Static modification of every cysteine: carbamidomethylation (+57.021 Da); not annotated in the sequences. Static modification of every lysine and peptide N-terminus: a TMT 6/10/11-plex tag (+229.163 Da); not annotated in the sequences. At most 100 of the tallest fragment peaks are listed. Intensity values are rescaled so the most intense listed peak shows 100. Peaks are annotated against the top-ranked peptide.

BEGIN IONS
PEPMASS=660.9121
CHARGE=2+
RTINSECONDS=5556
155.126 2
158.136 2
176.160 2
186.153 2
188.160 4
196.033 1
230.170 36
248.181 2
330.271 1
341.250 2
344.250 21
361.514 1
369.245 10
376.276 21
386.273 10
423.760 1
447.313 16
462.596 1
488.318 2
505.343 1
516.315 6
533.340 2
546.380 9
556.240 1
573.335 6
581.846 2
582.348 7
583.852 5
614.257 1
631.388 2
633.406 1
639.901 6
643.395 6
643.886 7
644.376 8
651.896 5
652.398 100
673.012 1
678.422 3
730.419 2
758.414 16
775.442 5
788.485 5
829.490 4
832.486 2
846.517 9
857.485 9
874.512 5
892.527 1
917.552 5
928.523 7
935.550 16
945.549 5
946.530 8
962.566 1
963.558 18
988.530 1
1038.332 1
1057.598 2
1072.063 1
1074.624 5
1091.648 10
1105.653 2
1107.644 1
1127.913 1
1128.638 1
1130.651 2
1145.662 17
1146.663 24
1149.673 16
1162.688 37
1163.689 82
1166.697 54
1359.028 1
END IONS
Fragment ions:
mz,ion
376.276,y1
447.313,y2
546.380,y3
788.485,y5
935.550,y6
386.273,b1
533.340,b2
775.442,b4
874.512,b5
945.549,b6
516.315,b2-NH3
643.395,b3-H2O
644.376,b3-NH3
758.414,b4-NH3
857.485,b5-NH3
928.523,b6-NH3
505.343,a2
633.406,a3
846.517,a5
917.552,a6
652.398,p-NH3 2+
230.170,intact tag
Possible peptides:
1. RFQNVAK	95%
Modified residues: only the fixed ones; Elemental formula: C54[13C]8H103N15[15N]2O14; Calculated monoisotopic mass: 1319.8079 Da; Explained intensity: 43%; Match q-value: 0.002; Measured neutral mass: 1319.810 Da

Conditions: The biological source of the sample is Homo sapiens. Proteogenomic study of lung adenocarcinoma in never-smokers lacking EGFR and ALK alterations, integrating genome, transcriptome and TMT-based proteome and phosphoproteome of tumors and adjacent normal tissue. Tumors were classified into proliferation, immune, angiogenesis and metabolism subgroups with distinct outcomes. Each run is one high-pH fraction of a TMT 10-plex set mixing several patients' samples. The sample: material: lung tissue; clinical group: never-smoker lung adenocarcinoma without EGFR or ALK alteration; extract: tryptic peptides, high-pH reversed-phase fraction, global proteome; fraction: 14. The proteins underwent trypsin digestion. Mass spectrometer Q Exactive, fragmentation HCD.